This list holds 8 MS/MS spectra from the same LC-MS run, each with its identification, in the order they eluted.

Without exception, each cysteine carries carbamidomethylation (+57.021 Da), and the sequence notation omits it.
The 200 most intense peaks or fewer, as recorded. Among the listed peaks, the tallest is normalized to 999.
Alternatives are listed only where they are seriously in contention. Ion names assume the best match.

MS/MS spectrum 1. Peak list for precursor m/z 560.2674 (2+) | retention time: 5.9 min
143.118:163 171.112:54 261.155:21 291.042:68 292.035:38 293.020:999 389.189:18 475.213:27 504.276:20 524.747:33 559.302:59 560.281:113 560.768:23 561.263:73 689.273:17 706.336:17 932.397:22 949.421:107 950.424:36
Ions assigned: 261.155 -> y2 +NK | 504.276 -> y4 +KD | 706.336 -> y6 +SD | 389.189 -> y7^2+ +A | 949.421 -> y9 +GD | 475.213 -> y9^2+ | 524.747 -> y10^2+ +V | 171.112 -> b2 +AV | 932.397 -> y9-17 | 143.118 -> a2 | 950.424 -> y9 isotope
Candidate: AVGDASDKDNK (98%)
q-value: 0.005

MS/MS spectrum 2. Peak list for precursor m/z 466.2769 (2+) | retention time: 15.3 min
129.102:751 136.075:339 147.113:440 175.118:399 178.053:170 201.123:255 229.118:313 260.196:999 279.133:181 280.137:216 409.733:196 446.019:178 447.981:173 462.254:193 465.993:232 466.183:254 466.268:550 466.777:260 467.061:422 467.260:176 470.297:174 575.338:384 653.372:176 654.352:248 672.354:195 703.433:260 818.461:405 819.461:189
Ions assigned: 147.113 -> y1 +K | 260.196 -> y2 +I | 462.254 -> y4 +SD | 575.338 -> y5 +L | 703.433 -> y6 +K | 818.461 -> y7 +D | 409.733 -> y7^2+ | 229.118 -> b2 +ID | 470.297 -> b4 +KL | 672.354 -> b6 +SD | 129.102 -> y1-18 | 201.123 -> a2 | 819.461 -> y7 isotope
Candidate: IDKLSDIK (95%)
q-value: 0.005

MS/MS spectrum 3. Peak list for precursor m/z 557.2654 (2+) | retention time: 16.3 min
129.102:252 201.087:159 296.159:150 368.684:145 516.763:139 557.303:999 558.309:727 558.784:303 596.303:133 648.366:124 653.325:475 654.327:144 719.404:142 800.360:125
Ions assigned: 596.303 -> y6 | 653.325 -> y7 +G | 800.360 -> y8 +M[+15.9949] | 201.087 -> b2 +EA | 129.102 -> y1-18 | 296.159 -> b3-18 | 654.327 -> y7 isotope
Candidate: EALM[+15.9949]GGFASSK (90%)
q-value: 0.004

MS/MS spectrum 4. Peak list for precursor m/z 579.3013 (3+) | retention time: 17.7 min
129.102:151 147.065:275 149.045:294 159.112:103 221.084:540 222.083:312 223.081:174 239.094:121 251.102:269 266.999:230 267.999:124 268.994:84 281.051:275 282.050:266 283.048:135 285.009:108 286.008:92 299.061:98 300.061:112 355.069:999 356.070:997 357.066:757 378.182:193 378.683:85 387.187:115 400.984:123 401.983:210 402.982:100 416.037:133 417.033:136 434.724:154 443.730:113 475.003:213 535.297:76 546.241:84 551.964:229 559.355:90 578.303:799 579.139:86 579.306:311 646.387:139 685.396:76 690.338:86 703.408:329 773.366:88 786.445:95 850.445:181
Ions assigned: 559.355 -> y5 | 646.387 -> y6 +S | 703.408 -> y7 +G | 850.445 -> y8 +M[+15.9949] | 546.241 -> b5 | 773.366 -> b7 +VQ | 387.187 -> b7^2+ | 443.730 -> b8^2+ +L | 685.396 -> y7-18 | 786.445 -> y8-64 | 378.182 -> b7-18^2+ | 434.724 -> b8-18^2+ | 378.683 -> b7-18^2+ isotope
Candidate: EAAHHVQLM[+15.9949]GSGTILR (90%)
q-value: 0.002

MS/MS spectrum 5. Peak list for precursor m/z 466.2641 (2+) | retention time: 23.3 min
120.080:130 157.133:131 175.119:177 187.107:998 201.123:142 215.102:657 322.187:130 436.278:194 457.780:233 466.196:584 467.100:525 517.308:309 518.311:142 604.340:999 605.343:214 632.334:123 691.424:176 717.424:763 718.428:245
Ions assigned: 175.119 -> y1 +R | 517.308 -> y5 | 604.340 -> y6 +S | 717.424 -> y7 +L | 215.102 -> b2 +DV | 187.107 -> a2 | 201.123 -> int LS | 518.311 -> y5 isotope | 605.343 -> y6 isotope | 718.428 -> y7 isotope
Candidate: DVLSGLTAR (90%)
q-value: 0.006

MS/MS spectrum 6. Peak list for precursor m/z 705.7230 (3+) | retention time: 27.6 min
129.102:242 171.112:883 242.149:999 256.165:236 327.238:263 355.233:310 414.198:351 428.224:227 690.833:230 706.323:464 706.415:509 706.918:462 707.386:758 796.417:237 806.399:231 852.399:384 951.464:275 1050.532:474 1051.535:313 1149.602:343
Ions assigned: 428.224 -> y4 | 852.399 -> y8 | 951.464 -> y9 +V | 1050.532 -> y10 +V | 1149.602 -> y11 +V | 171.112 -> b2 +VA | 242.149 -> b3 +A | 355.233 -> b4 +L | 129.102 -> y1-18 | 327.238 -> a4 | 256.165 -> int AAL | 1051.535 -> y10 isotope
Candidate: VAALVAAGVDVVVVDTAHGHSK (90%)
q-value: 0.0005

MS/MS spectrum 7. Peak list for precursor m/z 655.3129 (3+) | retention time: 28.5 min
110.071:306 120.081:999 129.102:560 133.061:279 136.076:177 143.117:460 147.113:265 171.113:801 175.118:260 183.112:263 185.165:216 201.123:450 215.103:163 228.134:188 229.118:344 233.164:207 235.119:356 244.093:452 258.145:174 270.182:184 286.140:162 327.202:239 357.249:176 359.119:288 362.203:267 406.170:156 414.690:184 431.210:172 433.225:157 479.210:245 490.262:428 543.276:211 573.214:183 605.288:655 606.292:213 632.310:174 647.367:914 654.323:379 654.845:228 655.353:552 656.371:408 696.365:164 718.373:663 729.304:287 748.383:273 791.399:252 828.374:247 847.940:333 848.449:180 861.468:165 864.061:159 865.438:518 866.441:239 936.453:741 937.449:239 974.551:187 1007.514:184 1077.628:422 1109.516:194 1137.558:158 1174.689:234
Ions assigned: 147.113 -> y1 +K | 362.203 -> y3 +SQ | 490.262 -> y5 +GA | 605.288 -> y6 +D | 718.373 -> y7 +L | 865.438 -> y8 +F | 433.225 -> y8^2+ | 1007.514 -> y10 +AA | 696.365 -> y14^2+ | 244.093 -> b2 +DQ | 359.119 -> b3 +D | 573.214 -> b5 +VD | 729.304 -> b7 +VG | 828.374 -> b8 +V | 129.102 -> y1-18 | 258.145 -> y2-17 | 286.140 -> int GVE | 120.081 -> Imm-F | 606.292 -> y6 isotope | 866.441 -> y8 isotope
Candidate: DQDVDVGVEAAFLDGASQK (99%)
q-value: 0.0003

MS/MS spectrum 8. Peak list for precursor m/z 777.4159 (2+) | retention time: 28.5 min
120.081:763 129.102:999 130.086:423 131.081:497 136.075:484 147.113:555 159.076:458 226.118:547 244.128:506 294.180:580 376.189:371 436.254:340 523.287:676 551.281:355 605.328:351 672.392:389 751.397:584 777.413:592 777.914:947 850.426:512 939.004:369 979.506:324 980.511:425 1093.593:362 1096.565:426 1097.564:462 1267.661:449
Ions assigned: 147.113 -> y1 +K | 294.180 -> y2 +F | 436.254 -> y4 +AA | 551.281 -> y5 +D | 850.426 -> y8 +AEV | 1096.565 -> y10 +FV | 605.328 -> b5 | 129.102 -> y1-18 | 130.086 -> y1-17 | 777.413 -> p^2+ | 120.081 -> Imm-F | 777.914 -> p^2+ isotope | 1097.564 -> y10 isotope
Candidate: LTDKFVAEVDAAFK (99%)
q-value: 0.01

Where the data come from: Sample details: material: biological traces on historical clothing; extract: SDS-PAGE single band, trypsin digest. Protease used: trypsin. Measured on Orbitrap Astral.